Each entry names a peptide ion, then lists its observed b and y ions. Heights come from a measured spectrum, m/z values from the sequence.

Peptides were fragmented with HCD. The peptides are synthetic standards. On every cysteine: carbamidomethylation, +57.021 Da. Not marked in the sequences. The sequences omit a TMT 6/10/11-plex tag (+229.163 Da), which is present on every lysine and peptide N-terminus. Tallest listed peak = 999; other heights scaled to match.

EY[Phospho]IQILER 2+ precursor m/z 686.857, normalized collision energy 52
175.119 999 y1
304.162 140 y2
359.213 899 b1
417.246 110 y3
530.330 80 y4
602.242 869 b2
658.388 40 y5
715.327 250 b3
771.472 20 y6
843.385 170 b4

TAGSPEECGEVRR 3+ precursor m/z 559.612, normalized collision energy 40
175.119 509 y1
215.648 170 y3++
308.680 50 y5++
331.218 130 b1
388.695 270 y6++
402.255 130 b2
430.288 70 y3
453.217 170 y7++
459.276 320 b3
517.738 10 y8++
546.308 999 b4
566.264 160 y9++
609.780 40 y10++
616.353 60 y5
638.291 60 y11++
673.808 130 y12++
751.859 100 b12++
772.404 280 b6
776.383 70 y6
901.446 120 b7
905.426 40 y7
1034.468 20 y8
1061.477 10 b8
1118.499 10 b9
1131.521 40 y9
1247.541 30 b10
1275.575 10 y11
1346.612 30 y12

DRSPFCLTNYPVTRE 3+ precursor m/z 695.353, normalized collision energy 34
148.060 130 y1
251.153 290 b2++
294.669 120 b3++
301.169 150 y5++
304.162 70 y2
345.197 729 b1
382.701 30 y6++
405.209 120 y3
416.729 140 b5++
496.745 549 b6++
504.278 130 y4
553.287 300 b7++
588.330 60 b3
601.330 989 y5
603.811 360 b8++
660.832 999 b9++
742.364 390 b10++
764.394 290 y6
840.424 120 b12++
870.430 140 y14++
878.437 270 y7
890.948 60 b13++
979.484 390 y8
1092.568 110 y9
1252.599 60 y10
1320.657 50 b9
1496.720 60 y12

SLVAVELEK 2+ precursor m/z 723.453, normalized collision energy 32
317.202 539 b1
376.276 709 y1
430.286 999 b2
505.318 330 y2
529.355 989 b3
600.392 889 b4
618.402 569 y3
699.460 619 b5
747.445 639 y4
828.503 569 b6
846.513 589 y5
917.551 929 y6
941.587 360 b7
1016.619 490 y7
1070.630 160 b8
1129.703 240 y8

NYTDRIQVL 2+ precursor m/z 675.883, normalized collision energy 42
132.102 246 y1
231.170 233 y2
344.213 999 b1
359.229 41 y3
440.230 588 b5++
496.772 110 b6++
507.276 739 b2
560.801 274 b7++
608.324 575 b3
610.335 55 b8++
628.414 890 y5
723.351 958 b4
743.441 82 y6
844.489 150 y7
879.452 41 b5
992.536 68 b6
1007.552 178 y8
1120.595 27 b7

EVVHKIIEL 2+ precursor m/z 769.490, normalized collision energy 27
359.213 150 b1
458.281 150 b2
526.337 310 b5++
557.350 220 b3
582.879 509 b6++
639.421 999 b7++
694.409 100 b4
703.942 999 b8++
844.570 110 y5
981.629 180 y6
1080.698 120 y7
1179.766 90 y8

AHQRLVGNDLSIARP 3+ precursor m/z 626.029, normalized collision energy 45
116.071 260 y1
272.172 80 y2
283.666 80 b3++
301.207 260 b1
343.209 90 y3
361.717 110 b4++
438.266 350 b2
456.293 60 y4
543.325 160 y5
553.325 180 b8++
566.325 120 b3
610.839 999 b9++
656.409 410 y6
667.381 160 b10++
710.897 200 b11++
771.436 90 y7
942.500 220 y9
1041.569 130 y10
1154.653 80 y11

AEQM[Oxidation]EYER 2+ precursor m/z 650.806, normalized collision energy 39
175.119 999 y1
301.207 270 b1
304.162 70 y2
430.250 410 b2
467.225 410 y3
558.308 380 b3
596.267 110 y4
705.344 70 b4
834.386 200 b5
871.361 20 y6
997.450 30 b6
1000.404 30 y7
1126.492 60 b7